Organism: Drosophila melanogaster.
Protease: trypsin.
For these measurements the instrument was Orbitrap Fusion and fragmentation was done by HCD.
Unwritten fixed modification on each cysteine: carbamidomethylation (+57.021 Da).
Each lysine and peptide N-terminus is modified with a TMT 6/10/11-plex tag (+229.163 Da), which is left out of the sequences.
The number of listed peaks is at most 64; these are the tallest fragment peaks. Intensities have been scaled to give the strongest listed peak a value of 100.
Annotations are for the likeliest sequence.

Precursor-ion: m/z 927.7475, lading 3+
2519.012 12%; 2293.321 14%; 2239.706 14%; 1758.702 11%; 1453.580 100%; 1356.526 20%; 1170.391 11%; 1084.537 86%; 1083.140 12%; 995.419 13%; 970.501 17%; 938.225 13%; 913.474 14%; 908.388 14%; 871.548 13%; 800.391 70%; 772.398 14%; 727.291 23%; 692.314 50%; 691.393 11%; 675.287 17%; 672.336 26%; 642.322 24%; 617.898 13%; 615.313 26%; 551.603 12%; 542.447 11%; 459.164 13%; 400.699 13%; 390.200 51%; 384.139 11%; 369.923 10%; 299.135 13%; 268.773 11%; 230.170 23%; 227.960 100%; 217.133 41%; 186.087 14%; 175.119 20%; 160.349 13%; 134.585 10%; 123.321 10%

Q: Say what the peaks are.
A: 175.119 y1, 692.314 y6, 908.388 y8, 995.419 y9, 1356.526 y13, 1453.580 y14, 727.291 y14 2+, 390.200 b1, 615.313 b3, 672.336 b4, 800.391 b5, 913.474 b6, 970.501 b7, 1084.537 b8, 675.287 y6-NH3, 772.398 a5, 186.087 int(QG), 299.135 int(PGGS), 459.164 int(PGGSC), 230.170 intact tag

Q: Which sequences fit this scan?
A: CPQGQLGNPFPGGSCSTDQCSAAR (99%)

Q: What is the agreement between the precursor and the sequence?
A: Against the calculated m/z of 927.7495, the error is -2.2 ppm.